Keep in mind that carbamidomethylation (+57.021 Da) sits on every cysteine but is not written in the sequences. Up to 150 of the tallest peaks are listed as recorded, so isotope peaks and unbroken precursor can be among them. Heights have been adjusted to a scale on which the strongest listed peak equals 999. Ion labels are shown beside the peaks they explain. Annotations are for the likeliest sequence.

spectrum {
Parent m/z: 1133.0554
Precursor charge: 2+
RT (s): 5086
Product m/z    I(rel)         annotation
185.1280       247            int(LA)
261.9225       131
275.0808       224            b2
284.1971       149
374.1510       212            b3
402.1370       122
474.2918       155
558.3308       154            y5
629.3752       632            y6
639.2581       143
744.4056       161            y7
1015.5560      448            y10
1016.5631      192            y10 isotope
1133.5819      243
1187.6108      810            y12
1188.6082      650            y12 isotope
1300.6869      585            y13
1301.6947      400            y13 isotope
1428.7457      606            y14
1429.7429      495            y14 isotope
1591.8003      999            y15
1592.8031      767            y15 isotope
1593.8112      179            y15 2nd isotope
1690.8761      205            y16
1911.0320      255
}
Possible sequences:
1) CNVNSVYQLGDSLADAGNVIR (confidence 0.99)
Mods: only the fixed ones; Monoisotopic mass: 2264.0855 Da; Precursor error: +4.7 ppm; Intensity explained: 87%; Cleavages seen: 11 of 20; Protein match: Uncharacterized protein (LOC101257443, A0A3Q7J566); Protein positions: 30-50; Organism: Solanum lycopersicum; Observed mass: 2264.096 Da; Residues whose order the peaks leave open: C1-N2, N4-S5, G10-D11, S12-A14, G17-R21

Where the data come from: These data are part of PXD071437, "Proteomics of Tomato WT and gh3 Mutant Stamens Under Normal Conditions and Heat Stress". The sample material stems from Solanum lycopersicum. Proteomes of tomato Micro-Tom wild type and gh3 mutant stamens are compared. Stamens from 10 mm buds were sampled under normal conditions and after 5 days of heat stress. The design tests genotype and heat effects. Sample conditions: strain: Micro-Tom; material: stamens from 10 mm floral buds. The peptides result from digestion with trypsin. Tandem mass spectra were obtained on Q Exactive.